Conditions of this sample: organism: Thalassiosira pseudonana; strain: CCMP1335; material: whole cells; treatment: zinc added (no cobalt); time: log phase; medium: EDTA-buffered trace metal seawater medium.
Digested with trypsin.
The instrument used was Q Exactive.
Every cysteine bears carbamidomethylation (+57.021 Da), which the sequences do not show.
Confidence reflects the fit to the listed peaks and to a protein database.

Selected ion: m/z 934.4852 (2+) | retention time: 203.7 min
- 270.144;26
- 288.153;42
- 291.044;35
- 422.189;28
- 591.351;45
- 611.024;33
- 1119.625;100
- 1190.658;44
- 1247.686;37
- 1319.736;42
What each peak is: {"270.144": "b3-H2O", "288.153": "b3", "591.351": "y5", "1119.625": "y10", "1190.658": "y11", "1247.686": "y12"}
Likeliest peptide: SSIFDAGAGIMLNPTFVK - probable
Chemical formula: C85H134N20O25S
Calculated mass: 1866.9550 Da
Mass error: +0.5 ppm
Intensity explained: 68%
Bonds covered: 5 of 17
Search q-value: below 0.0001
Source protein: Glyceraldehyde-3-phosphate dehydrogenase (GAPD1, B8BQU2)
Location: 327-344
Residues whose order the peaks leave open: S1-I3, F4-A6, G9-N13, P14-K18